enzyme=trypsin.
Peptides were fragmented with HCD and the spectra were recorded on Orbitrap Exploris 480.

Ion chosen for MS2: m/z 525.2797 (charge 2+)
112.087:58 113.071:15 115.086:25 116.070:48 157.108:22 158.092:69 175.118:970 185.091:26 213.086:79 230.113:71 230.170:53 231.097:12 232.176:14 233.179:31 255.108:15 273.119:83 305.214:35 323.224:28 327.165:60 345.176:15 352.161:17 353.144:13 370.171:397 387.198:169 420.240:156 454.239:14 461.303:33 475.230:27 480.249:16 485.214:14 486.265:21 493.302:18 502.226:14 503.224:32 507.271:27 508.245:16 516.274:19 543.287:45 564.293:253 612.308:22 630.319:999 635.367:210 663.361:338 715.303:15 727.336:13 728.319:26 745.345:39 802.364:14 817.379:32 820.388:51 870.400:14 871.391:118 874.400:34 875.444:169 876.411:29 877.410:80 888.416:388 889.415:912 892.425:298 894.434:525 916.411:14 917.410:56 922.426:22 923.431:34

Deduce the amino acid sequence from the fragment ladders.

Precursor m/z = 525.2797, charge = 2+, neutral mass = 1048.545 Da.

With water plus a proton (19.018) as the starting point, the y ladder from the C-terminus reads:
y1 175.118: +156.100 = R
y3 387.198: +212.080 = tentatively D + P, order unknown
y4 486.265: +99.067 = V
y5 543.287: +57.022 = G
y6 630.319: +87.032 = S
From the last y ion to the intact peptide (MH+): 419.23 = D with the terminal +304.21

b ladder as read from the N-terminus, with a proton (1.007) as the base:
b1 420.240: +419.233 = D with the terminal +304.21
b2 507.271: +87.031 = S
b3 564.293: +57.022 = G
b4 663.361: +99.068 = V
b6 875.444: +212.083 = tentatively D + P, order unknown
From the last b ion to the whole peptide (MH+ - H2O): 156.10 = R

What the steps support is [TMTpro]-DSGV[212.083]R; they leave the rest open.

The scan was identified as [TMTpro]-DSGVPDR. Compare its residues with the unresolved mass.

PD accounts for the 212.083 gap (calc. 212.080).
Whole peptide: calculated 1048.547 Da, measured 1048.545.

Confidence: confident, 98%
Peak annotations: y1 = 175.118; y3 = 387.198; y4 = 486.265; y5 = 543.287; y6 = 630.319; b1 = 420.240; b2 = 507.271; b3 = 564.293; b4 = 663.361; b6 = 875.444; y1-H2O = 157.108; y1-NH3 = 158.092; y2-NH3 = 273.119; y3-NH3 = 370.171; y6-H2O = 612.308; a4 = 635.367; p-H2O²⁺ = 516.274; int. PD-CO = 185.091; int. PD = 213.086; imm(R-NH3) = 112.087; cleaved tag = 305.214